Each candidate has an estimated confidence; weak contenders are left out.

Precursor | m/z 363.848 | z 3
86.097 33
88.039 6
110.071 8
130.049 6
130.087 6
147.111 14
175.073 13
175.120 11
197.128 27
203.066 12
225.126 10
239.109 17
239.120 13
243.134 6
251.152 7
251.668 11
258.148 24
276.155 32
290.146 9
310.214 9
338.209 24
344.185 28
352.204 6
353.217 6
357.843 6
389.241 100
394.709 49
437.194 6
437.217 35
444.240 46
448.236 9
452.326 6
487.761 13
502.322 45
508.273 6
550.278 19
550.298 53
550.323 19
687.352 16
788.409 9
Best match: DSVTHLFDR 99%
Elemental formula: C47H72N14O16; Theoretical neutral mass: 1088.5251 Da; Explained intensity: 46%; Backbone bonds with an ion: 8 of 8; Species: Homo sapiens; Neutral mass: 1088.522 Da; Order taken from the database: none
Assigned peaks: 175.12 [y1] | 290.15 [y2] | 437.22 [y3] | 550.30 [y4] | 687.35 [y5] | 344.19 [y5^2+] | 788.41 [y6] | 394.71 [y6^2+] | 444.24 [y7^2+] | 487.76 [y8^2+] | 203.07 [b2] | 88.04 [a1] | 175.07 [a2] | 357.84 [precursor-H2O^3+] | 251.15 [internal HL] | 86.10 [L/I immonium] | 110.07 [H immonium]

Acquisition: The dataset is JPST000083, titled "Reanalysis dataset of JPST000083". Organism of origin: Homo sapiens. iPSC protein digest analysed without prefractionation on a two-meter monolithic silica C18 capillary column coupled to a TripleTOF 5600; data searched with ProteinPilot, X!Tandem and Comet against UniProt/Swiss-Prot human. Sample conditions: strain: 414C2 induced pluripotent stem cell line; material: cells. Digestion of the proteins employed trypsin. MS/MS acquired on TripleTOF 5600.